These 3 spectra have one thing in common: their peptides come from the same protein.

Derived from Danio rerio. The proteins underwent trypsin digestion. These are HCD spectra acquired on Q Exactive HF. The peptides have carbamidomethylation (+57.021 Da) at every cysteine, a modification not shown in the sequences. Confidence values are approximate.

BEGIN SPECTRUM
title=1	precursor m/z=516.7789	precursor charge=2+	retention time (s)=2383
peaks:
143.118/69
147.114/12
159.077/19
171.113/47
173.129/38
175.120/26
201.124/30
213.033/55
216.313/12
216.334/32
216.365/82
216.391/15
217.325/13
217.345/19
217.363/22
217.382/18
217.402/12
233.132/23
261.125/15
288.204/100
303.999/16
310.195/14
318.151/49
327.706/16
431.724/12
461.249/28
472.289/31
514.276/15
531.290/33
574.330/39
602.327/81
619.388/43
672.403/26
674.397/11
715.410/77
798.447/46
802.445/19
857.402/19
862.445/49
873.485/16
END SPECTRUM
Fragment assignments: 175.120 = y1, 288.204 = y2, 531.290 = y4, 602.327 = y5, 715.410 = y6, 862.445 = y7, 431.724 = y7^2+, 171.113 = b2, 318.151 = b3, 798.447 = y7-CH4SO, 143.118 = a2, 233.132 = internal M(ox)L-CO, 261.125 = internal M(ox)L
Candidate: AVM(ox)LAQDIR (firm)
Probably co-isolated: SAADIISQAR, charge 2, m/z 516.28; its peaks: 159.077 = b2, 461.249 = y4, 574.330 = y5, 802.445 = y7, 873.485 = y8

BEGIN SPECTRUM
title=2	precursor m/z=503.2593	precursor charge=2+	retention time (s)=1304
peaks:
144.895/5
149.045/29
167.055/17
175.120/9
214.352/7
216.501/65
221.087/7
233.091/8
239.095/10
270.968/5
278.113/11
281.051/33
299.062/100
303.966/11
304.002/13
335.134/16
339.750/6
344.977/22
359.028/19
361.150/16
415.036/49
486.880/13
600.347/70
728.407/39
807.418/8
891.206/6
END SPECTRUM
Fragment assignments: 175.120 = y1, 600.347 = y5, 728.407 = y7, 278.113 = b2, 335.134 = b3
Candidate: YNGAPTQVR (good)

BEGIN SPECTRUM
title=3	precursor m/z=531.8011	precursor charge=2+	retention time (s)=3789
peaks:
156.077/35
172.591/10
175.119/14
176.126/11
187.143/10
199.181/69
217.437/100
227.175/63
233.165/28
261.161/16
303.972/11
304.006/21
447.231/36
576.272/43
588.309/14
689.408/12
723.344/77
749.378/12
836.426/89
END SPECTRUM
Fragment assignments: 175.119 = y1, 447.231 = y5, 576.272 = y6, 723.344 = y7, 836.426 = y8, 227.175 = b2, 199.181 = a2, 233.165 = internal IF-CO, 261.161 = internal IF
Candidate: LIIFEGGTGR (firm)

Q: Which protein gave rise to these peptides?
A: Villin-like protein isoform X1 (vill, A0A8M9P642).

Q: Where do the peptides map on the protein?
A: AVMLAQDIR (247-255), YNGAPTQVR (528-536), LIIFEGGTGR (554-563).

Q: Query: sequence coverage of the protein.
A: In residues: 28 of 910, or 3%.